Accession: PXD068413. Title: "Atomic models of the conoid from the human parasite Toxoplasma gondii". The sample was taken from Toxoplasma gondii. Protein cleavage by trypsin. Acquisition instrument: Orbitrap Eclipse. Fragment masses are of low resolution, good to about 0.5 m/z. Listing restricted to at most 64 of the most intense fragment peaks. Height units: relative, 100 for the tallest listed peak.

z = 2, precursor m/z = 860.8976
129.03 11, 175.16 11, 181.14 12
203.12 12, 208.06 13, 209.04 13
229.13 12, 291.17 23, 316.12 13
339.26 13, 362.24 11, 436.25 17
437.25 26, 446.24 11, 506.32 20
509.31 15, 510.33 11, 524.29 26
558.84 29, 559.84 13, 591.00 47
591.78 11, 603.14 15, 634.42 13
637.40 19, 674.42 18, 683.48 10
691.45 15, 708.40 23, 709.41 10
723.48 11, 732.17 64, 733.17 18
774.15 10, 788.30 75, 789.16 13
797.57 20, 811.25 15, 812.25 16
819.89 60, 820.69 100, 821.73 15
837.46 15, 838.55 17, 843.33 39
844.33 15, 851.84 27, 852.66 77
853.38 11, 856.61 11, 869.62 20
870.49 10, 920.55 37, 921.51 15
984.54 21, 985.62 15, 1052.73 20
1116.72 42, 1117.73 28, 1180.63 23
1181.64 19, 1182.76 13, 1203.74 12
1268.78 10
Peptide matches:
#1 QPLDSPVM[+15.9949]EAQM[+15.9949]AGSK - secure
Calculated monoisotopic mass: 1719.7808 Da; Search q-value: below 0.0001; Organism: Toxoplasma gondii; Neutral mass: 1719.781 Da
Fragment annotation: [(591.00, "y11++"), (851.84, "parent-H2O++"), (437.25, "b4-NH3"), (524.29, "b5-NH3"), (708.40, "y7"), (291.17, "y3"), (1180.63, "y11"), (984.54, "y9"), (1181.64, "y11 isotope"), (637.40, "y6"), (436.25, "b4-H2O"), (837.46, "y8"), (509.31, "y5"), (985.62, "y9 isotope"), (634.42, "y12++"), (339.26, "b3"), (362.24, "y4"), (709.41, "y7 isotope")]